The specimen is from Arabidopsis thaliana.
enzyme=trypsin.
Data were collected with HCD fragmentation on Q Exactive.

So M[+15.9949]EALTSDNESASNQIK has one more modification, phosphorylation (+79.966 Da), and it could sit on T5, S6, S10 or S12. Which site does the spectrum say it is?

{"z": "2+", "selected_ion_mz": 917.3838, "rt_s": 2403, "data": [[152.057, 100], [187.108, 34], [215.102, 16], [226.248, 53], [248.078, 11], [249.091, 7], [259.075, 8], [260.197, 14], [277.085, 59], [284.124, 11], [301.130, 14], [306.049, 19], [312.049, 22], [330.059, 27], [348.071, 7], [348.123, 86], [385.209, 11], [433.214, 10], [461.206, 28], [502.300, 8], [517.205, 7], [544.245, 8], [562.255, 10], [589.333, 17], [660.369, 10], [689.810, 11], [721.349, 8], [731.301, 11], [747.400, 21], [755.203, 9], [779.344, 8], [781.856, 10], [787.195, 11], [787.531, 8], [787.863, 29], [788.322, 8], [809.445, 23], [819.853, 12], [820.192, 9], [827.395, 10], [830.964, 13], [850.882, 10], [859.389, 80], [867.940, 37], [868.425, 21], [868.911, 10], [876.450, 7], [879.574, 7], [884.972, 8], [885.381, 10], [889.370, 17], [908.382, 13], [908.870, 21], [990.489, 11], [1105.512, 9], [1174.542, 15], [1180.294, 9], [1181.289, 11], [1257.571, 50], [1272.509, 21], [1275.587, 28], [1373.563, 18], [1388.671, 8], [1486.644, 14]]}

So it is S6: M[+15.9949]EALTS[+79.9663]DNESASNQIK. Take b(5) at 562.255 and y(11) at 1272.509: this evidence fits S6 and not T5. The site that agrees with y(7) at 747.400, y(9) at 990.489 and y(10) at 1105.512 is S6 and not S10. Compatible with y(5) at 589.333, y(7) at 747.400 and y(9) at 990.489: S6. Not compatible: S12.

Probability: 0.99
Peak assignments: a(2) = 249.091 | b(2)-H2O = 259.075 | y(2) = 260.197 | b(2) = 277.085 | b(3)-CH4SO = 284.124 | b(3) = 348.123 | a(4) = 433.214 | b(4) = 461.206 | y(4) = 502.300 | b(5)-H2O = 544.245 | b(5) = 562.255 | y(5) = 589.333 | y(6) = 660.369 | y(7) = 747.400 | y(14)^2 = 779.344 | y(8) = 876.450 | parent-CH4SO^2 = 885.381 | parent-H2O^2 = 908.382 | parent-NH3^2 = 908.870 | y(9) = 990.489 | y(10) = 1105.512 | y(11)-H3PO4 = 1174.542 | y(11) = 1272.509 | y(12)-H3PO4 = 1275.587 | y(12) = 1373.563 | y(13)-H3PO4 = 1388.671 | y(13) = 1486.644